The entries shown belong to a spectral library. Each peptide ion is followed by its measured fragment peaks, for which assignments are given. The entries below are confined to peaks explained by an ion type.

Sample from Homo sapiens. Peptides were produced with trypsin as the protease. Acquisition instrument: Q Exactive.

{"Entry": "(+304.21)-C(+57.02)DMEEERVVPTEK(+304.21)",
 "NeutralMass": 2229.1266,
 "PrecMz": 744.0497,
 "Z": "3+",
 "peaks": {"451.319": [38, "y1"],"465.249": [8, "b1"],"580.271": [53, "b2"],"580.360": [8, "y2"],"711.311": [10, "b3"],"778.461": [100, "y4"],"840.353": [35, "b4"],"877.528": [15, "y5"],"969.396": [68, "b5"]}}
Match probability: 99%

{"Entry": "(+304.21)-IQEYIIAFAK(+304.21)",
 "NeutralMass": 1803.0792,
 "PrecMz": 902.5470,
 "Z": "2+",
 "peaks": {"305.214": [23, "intact tag"],"390.307": [18, "a1"],"418.298": [78, "b1"],"451.319": [100, "y1"],"522.357": [44, "y2"],"546.355": [24, "b2"],"669.425": [46, "y3"],"675.397": [24, "b3"],"740.462": [63, "y4"],"838.460": [63, "b4"],"853.546": [51, "y5"],"951.548": [64, "b5"],"966.632": [24, "y6"],"1064.636": [54, "b6"],"1129.689": [29, "y7"],"1135.671": [45, "b7"]}}
Match probability: 99%

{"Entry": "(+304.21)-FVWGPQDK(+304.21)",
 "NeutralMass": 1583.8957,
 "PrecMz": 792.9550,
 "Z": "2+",
 "peaks": {"451.319": [99, "y1"],"452.283": [87, "b1"],"551.351": [100, "b2"],"566.347": [23, "y2"],"709.432": [30, "a3"],"737.430": [71, "b3"],"848.480": [94, "y5"],"1034.557": [74, "y6"]}}
Match probability: 95%

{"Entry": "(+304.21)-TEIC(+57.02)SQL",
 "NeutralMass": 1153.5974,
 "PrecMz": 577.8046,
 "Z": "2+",
 "peaks": {"305.213": [8, "intact tag"],"330.165": [11, "y3-NH3"],"347.191": [5, "y3"],"358.117": [6, "internal-C(+57.02)SQ-H2O"],"376.128": [4, "internal-C(+57.02)SQ"],"406.260": [7, "b1"],"535.303": [81, "b2"],"620.393": [8, "a3"],"648.387": [100, "b3"],"780.423": [9, "a4"],"808.418": [54, "b4"],"877.437": [9, "b5-H2O"],"895.447": [10, "b5"]}}
Match probability: 98%

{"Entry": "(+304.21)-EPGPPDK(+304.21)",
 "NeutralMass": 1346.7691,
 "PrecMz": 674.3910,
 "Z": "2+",
 "peaks": {"305.213": [8, "intact tag"],"406.261": [11, "a1"],"434.256": [91, "b1"],"451.318": [25, "y1"],"663.397": [10, "y3"],"760.452": [23, "y4"],"817.469": [9, "y5"],"914.524": [100, "y6"]}}
Match probability: 99%

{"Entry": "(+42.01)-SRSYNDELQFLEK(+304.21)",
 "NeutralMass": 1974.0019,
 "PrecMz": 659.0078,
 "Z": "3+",
 "peaks": {"536.244": [3, "b4"],"562.350": [7, "y2-H2O"],"580.362": [80, "y2"],"650.288": [6, "b5"],"693.445": [27, "y3"],"765.315": [19, "b6"],"840.514": [24, "y4"],"894.358": [100, "b7"],"1007.442": [26, "b8"],"1107.505": [14, "a9"],"1135.500": [75, "b9"],"1282.572": [32, "b10"]}}
Match probability: 99%